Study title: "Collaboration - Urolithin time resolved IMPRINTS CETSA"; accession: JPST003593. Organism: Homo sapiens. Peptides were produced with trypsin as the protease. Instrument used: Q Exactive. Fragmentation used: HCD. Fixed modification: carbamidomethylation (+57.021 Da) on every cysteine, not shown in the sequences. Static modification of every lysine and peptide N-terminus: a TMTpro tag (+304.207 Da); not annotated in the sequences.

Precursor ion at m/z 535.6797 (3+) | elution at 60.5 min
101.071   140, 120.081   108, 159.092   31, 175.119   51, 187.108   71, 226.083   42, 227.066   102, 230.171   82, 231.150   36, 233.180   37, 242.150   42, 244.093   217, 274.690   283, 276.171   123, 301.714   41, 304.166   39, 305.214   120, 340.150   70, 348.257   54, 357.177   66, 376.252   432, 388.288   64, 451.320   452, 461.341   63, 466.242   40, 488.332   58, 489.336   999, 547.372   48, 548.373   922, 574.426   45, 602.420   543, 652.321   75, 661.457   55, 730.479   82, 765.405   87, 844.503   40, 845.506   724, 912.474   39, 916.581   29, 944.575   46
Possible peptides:
#1 ALLQDVLPK, probability 99%
Mods: only the fixed ones | Molecular formula: C62[13C]14H131N13[15N]4O19 | Precursor error: +0.9 ppm | Intensity explained: 81% | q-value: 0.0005 | Protein: Carbohydrate sulfotransferase 14 (CHST14, Q8NCH0) | Protein positions: 346-354 | Stretches of unproven order: none
Peaks accounted for: immonium Q at 101.071, internal LQ at 242.150, internal QD at 244.093, y2++ at 274.690, intact tag at 305.214, a1 at 348.257, internal LQD at 357.177, b1 at 376.252, y1 at 451.320, a2 at 461.341, b2 at 489.336, y2 at 548.373, a3 at 574.426, b3 at 602.420, y3 at 661.457, b4 at 730.479, b5 at 845.506, a6 at 916.581, b6 at 944.575